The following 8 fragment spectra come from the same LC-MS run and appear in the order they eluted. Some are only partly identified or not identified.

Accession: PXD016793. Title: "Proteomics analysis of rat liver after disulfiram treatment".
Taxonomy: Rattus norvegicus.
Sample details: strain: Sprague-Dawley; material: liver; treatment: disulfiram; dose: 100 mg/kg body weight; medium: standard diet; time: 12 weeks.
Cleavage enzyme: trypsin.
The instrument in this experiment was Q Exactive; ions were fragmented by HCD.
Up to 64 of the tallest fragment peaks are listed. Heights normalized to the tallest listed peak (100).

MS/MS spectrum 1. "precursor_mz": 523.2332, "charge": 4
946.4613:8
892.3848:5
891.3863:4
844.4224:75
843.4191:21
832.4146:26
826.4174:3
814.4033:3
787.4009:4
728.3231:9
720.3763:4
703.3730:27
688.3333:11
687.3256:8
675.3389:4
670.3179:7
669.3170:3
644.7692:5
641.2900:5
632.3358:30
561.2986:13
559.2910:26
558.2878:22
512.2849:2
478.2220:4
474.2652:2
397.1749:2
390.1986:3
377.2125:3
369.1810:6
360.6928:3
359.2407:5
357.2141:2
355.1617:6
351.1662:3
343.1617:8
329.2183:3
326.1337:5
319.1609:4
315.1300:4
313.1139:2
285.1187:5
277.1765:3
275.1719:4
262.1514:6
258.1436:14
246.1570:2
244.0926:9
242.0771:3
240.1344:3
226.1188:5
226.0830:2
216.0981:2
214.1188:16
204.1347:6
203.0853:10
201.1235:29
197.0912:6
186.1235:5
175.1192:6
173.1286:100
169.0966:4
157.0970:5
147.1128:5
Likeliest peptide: none found

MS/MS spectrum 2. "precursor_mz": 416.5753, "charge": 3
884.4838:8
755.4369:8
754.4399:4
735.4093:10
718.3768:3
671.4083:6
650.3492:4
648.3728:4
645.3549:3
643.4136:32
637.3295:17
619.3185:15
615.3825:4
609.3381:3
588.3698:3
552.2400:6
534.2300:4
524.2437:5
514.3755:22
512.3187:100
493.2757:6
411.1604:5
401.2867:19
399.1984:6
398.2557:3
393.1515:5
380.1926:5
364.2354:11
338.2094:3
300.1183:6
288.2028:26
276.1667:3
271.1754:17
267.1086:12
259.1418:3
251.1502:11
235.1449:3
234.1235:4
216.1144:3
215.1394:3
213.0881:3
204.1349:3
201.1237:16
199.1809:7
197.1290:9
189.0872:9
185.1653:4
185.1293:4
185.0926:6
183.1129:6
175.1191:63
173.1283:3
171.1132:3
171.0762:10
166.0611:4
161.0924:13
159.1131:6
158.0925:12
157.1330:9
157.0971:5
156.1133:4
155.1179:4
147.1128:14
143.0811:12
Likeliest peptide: IIHESGVQ[Ammonia-loss]ILR [moderate, 75%]; else another sequence or form [very weak, 25%]
Peak assignments: 175.1191 (y1), 288.2028 (y2), 401.2867 (y3), 512.3187 (y4), 755.4369 (y7), 884.4838 (y8), 364.2354 (b3), 493.2757 (b4), 637.3295 (b6), 158.0925 (y1-NH3), 271.1754 (y2-NH3), 619.3185 (b6-H2O), 199.1809 (a2), 609.3381 (a6), 157.0971 (GV internal), 251.1502 (IH internal), 267.1086 (HE internal), 338.2094 (Q[Ammonia-loss]IL internal), 380.1926 (IHE internal), 411.1604 (HESG internal)

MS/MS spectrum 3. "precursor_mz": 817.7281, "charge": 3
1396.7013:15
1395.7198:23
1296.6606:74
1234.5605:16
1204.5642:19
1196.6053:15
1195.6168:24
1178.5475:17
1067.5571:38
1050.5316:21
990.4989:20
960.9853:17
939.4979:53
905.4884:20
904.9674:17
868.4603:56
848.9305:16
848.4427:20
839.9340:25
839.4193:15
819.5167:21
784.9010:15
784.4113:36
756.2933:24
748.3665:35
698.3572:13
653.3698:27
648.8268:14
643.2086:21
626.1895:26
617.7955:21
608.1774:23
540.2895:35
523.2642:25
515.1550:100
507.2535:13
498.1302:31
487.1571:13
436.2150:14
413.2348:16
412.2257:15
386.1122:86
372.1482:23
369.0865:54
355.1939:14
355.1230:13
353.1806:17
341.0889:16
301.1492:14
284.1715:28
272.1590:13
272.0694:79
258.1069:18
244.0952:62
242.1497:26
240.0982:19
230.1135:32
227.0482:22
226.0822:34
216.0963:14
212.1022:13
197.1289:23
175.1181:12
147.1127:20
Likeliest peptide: C[Carbamidomethyl]Q[Ammonia-loss]NEQLQTAVTQQASQIQQHK [weak, 55%]; else C[Carbamidomethyl]QN[Ammonia-loss]EQLQTAVTQQASQIQQHK [very weak, 15%]; else another sequence or form [very weak, 30%]
These differ only in where the modification sits.
Peak assignments (top candidate): 147.1127 (y1), 284.1715 (y2), 412.2257 (y3), 540.2895 (y4), 653.3698 (y5), 868.4603 (y7), 939.4979 (y8), 1067.5571 (y9), 1195.6168 (y10), 1296.6606 (y11), 648.8268 (y11²⁺), 1395.7198 (y12), 784.4113 (y14²⁺), 848.4427 (y15²⁺), 272.0694 (b2), 386.1122 (b3), 515.1550 (b4), 643.2086 (b5), 756.2933 (b6), 523.2642 (y4-NH3), 1050.5316 (y9-NH3), 839.9340 (y15-NH3²⁺), 369.0865 (b3-NH3), 498.1302 (b4-NH3), 626.1895 (b5-NH3), 487.1571 (a4), 212.1022 (QT-H2O internal), 216.0963 (SQ internal), 226.0822 (Q[Ammonia-loss]N internal), 230.1135 (QT internal), 240.0982 (EQ-H2O internal), 242.1497 (QL internal), 258.1069 (EQ internal), 272.1590 (TAV internal), 301.1492 (QTA internal), 355.1230 (Q[Ammonia-loss]NE internal), 372.1482 (NEQ internal)

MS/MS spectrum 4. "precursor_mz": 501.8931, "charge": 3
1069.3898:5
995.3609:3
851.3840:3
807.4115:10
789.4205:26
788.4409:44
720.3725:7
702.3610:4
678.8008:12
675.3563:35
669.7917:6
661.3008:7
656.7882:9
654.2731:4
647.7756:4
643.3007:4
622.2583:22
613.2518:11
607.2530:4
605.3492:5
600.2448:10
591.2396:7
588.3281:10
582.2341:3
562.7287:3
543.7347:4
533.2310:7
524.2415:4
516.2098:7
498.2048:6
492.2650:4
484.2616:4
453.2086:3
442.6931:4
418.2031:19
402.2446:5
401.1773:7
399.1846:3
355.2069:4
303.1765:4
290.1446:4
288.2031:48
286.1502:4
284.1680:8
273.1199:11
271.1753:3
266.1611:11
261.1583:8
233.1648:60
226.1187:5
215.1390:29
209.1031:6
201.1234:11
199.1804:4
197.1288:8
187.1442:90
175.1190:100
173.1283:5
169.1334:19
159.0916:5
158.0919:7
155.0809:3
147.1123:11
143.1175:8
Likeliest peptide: FLTEELSLDQDR with a calcium ion in place of two protons (+37.947 Da); the site is not settled [strong, 90%]
Taxon: Rattus norvegicus
Peak assignments: 175.1190 (y1), 290.1446 (y2), 418.2031 (y3), 533.2310 (y4), 622.2583 (y10²⁺), 678.8008 (y11²⁺), 261.1583 (b2), 158.0919 (y1-NH3), 273.1199 (y2-NH3), 401.1773 (y3-NH3), 516.2098 (y4-NH3), 498.2048 (y8-H2O²⁺), 562.7287 (y9-H2O²⁺), 613.2518 (y10-H2O²⁺), 669.7917 (y11-H2O²⁺), 233.1648 (a2)

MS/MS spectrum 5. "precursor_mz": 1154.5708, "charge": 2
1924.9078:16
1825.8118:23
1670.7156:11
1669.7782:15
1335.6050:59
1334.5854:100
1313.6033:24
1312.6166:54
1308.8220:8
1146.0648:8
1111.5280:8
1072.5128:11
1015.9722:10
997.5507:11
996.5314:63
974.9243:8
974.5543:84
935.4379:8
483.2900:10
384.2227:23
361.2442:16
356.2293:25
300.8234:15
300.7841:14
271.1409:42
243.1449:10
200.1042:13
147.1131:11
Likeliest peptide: AGAAIVGVNC[Carbamidomethyl]HFDPSTSLQTIK, carrying a sodium ion in place of a proton (+21.982 Da) at an undetermined site [weak, 40%]; else another sequence or form [weak, 60%]
Peak assignments: 147.1131 (y1), 361.2442 (y3), 974.5543 (y9), 1669.7782 (y14), 1924.9078 (y17), 200.1042 (b3), 271.1409 (b4), 384.2227 (b5), 483.2900 (b6), 1334.5854 (b13), 1015.9722 (b20-H2O²⁺), 1072.5128 (b21-H2O²⁺), 243.1449 (a4), 356.2293 (a5), 1146.0648 (p-NH3²⁺)

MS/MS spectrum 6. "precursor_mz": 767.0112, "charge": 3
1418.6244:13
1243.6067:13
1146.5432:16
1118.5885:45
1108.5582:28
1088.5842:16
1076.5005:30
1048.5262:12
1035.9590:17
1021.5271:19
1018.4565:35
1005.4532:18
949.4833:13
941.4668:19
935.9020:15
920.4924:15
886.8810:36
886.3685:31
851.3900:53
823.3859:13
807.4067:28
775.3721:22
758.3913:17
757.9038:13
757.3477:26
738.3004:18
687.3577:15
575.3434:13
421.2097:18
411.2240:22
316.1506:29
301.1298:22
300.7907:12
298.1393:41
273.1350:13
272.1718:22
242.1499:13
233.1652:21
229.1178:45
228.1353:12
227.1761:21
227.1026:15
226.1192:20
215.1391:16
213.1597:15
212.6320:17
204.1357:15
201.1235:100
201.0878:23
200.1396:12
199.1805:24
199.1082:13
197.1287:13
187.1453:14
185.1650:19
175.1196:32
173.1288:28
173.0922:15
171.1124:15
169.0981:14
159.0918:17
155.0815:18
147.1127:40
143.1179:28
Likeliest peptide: DLSLVTDC[Carbamidomethyl]MEH[Carbamidomethyl]ALTSC[Carbamidomethyl]HPR [very weak, 35%]; else another sequence or form [moderate, 65%]
Peak assignments: 175.1196 (y1), 272.1718 (y2), 757.3477 (y6), 941.4668 (y8), 886.3685 (y14²⁺), 935.9020 (y15²⁺), 1035.9590 (y17²⁺), 229.1178 (b2), 316.1506 (b3), 298.1393 (b3-H2O), 411.2240 (b4-H2O), 201.1235 (a2)

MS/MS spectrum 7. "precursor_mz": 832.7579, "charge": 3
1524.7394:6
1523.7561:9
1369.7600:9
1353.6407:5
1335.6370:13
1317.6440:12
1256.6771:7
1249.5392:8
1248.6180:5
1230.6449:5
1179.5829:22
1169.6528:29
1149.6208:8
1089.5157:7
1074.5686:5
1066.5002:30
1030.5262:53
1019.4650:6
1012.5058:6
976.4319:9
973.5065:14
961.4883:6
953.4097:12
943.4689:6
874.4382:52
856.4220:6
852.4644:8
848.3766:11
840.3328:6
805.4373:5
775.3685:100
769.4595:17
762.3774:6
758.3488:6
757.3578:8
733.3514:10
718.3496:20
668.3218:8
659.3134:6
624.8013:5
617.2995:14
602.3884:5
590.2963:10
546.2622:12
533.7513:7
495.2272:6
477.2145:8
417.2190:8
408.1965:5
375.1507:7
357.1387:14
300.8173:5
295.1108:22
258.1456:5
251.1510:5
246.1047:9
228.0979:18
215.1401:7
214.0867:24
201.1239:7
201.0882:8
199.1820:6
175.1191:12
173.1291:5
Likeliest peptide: [Carbamidomethyl]-STEPC[Carbamidomethyl]AHLLISSIGVVGTAEQNR [weak, 60%]; else another sequence or form [weak, 40%]
Peak assignments: 175.1191 (y1), 417.2190 (y3), 546.2622 (y4), 617.2995 (y5), 718.3496 (y6), 775.3685 (y7), 874.4382 (y8), 973.5065 (y9), 1030.5262 (y10), 1230.6449 (y12), 246.1047 (b2), 375.1507 (b3), 840.3328 (b7), 953.4097 (b8), 477.2145 (b8²⁺), 1066.5002 (b9), 533.7513 (b9²⁺), 1179.5829 (b10), 590.2963 (b10²⁺), 1353.6407 (b12), 1523.7561 (b14), 762.3774 (b14²⁺), 757.3578 (y7-H2O), 758.3488 (y7-NH3), 856.4220 (y8-H2O), 1012.5058 (y10-H2O), 228.0979 (b2-H2O), 357.1387 (b3-H2O), 1248.6180 (b11-H2O), 624.8013 (b11-H2O²⁺), 1335.6370 (b12-H2O), 668.3218 (b12-H2O²⁺), 173.1291 (IS-CO internal), 201.0882 (AE internal), 201.1239 (IS internal), 251.1510 (HL internal), 258.1456 (SIG internal)

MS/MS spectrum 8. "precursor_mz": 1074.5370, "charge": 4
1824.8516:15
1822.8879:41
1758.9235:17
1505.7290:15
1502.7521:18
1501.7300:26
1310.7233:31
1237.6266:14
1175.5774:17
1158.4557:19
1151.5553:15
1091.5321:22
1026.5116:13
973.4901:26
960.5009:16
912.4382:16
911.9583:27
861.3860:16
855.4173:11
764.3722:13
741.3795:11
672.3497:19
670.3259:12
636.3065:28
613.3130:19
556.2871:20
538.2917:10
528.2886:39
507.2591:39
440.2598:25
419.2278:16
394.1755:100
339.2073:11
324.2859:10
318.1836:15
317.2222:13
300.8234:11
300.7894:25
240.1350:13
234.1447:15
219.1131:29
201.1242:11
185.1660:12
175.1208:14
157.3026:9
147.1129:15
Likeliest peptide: AFVTHGGANGIYEAIHHGIPM[Oxidation]IGIPLFGEQHDNIAHM[Oxidation]VAK [very weak, 35%]; else another sequence or form [moderate, 65%]
Peak assignments: 147.1129 (y1), 317.2222 (y3), 672.3497 (y6), 1151.5553 (y10), 1822.8879 (y16), 911.9583 (y16²⁺), 1175.5774 (y21²⁺), 219.1131 (b2), 318.1836 (b3), 419.2278 (b4), 556.2871 (b5), 613.3130 (b6), 670.3259 (b7), 741.3795 (b8), 855.4173 (b9), 912.4382 (b10), 1501.7300 (b15), 973.4901 (b19²⁺), 201.1242 (y2-NH3), 528.2886 (PM[Oxidation]IGI internal)